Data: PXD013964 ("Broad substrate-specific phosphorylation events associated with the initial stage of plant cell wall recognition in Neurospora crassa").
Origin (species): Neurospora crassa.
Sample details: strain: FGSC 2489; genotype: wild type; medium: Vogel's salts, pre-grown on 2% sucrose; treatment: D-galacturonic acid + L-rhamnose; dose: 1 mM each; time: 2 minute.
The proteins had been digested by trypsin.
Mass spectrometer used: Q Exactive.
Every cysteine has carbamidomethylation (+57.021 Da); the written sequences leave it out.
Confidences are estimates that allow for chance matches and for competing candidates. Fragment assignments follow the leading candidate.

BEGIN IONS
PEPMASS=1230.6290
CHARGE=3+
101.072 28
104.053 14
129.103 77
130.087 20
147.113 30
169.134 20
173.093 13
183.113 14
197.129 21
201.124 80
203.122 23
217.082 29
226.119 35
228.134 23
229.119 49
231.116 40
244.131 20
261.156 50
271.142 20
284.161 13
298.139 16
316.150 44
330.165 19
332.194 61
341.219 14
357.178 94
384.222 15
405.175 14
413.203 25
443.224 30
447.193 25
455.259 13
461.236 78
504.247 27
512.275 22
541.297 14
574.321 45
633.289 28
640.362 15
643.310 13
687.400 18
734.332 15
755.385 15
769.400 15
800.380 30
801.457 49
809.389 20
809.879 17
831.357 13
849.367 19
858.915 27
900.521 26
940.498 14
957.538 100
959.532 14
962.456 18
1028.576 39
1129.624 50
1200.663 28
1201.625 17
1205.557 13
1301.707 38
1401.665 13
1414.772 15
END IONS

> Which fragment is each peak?
147.113 = y1; 261.156 = y2; 332.194 = y3; 461.236 = y4; 574.321 = y5; 687.400 = y6; 900.521 = y8; 957.538 = y9; 1028.576 = y10; 1129.624 = y11; 1200.663 = y12; 1301.707 = y13; 229.119 = b2; 357.178 = b3; 504.247 = b4; 633.289 = b5; 734.332 = b6; 849.367 = b7; 962.456 = b8; 809.389 = b14^2; 858.915 = b15^2; 129.103 = y1-H2O; 130.087 = y1-NH3; 244.131 = y2-NH3; 443.224 = y4-H2O; 831.357 = b7-H2O; 800.380 = b14-H2O^2; 201.124 = a2; 169.134 = internal PV-CO; 173.093 = internal TA; 197.129 = internal PV; 203.122 = internal VM-CO; 217.082 = internal TD; 228.134 = internal NL; 231.116 = internal VM; 271.142 = internal GVN; 284.161 = internal PVS; 298.139 = internal VSE-H2O; 316.150 = internal VSE; 330.165 = internal TDL; 341.219 = internal NLL; 384.222 = internal GVNL; 405.175 = internal QFE; 413.203 = internal PVSE; 447.193 = internal SEVM; 512.275 = internal PVSEV; 643.310 = internal PVSEVM; 101.072 = immonium Q; 104.053 = immonium M

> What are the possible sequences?
#1 DIQFETDLDKPVSEVMVTDLITATAGVNLLEANK (confidence 99%)

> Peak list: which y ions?
y1, y2, y3, y4, y5, y6, y8, y9, y10, y11, y12 and y13.

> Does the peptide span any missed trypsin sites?
It has none.